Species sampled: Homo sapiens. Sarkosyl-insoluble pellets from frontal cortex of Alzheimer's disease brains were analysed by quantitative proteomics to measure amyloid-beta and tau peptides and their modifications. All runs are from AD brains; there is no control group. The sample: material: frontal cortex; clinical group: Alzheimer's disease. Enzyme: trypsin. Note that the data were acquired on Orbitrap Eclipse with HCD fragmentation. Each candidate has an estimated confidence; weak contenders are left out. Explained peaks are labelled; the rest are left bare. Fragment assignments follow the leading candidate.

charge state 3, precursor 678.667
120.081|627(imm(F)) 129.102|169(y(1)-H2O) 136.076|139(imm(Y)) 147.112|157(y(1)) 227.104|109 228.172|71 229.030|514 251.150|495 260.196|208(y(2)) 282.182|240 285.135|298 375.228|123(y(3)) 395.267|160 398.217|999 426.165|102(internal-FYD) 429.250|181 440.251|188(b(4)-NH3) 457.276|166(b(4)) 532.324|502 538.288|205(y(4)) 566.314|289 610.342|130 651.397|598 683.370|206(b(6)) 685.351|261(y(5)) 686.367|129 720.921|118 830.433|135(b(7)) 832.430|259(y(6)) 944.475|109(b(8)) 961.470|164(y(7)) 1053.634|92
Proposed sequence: KTLNPEFNEEFFYDIK (almost certain, 99%)
Calculated mass: 2032.9782 Da
Matched intensity: 40%
Bond coverage: 11 of 15
Measured neutral mass: 2032.979 Da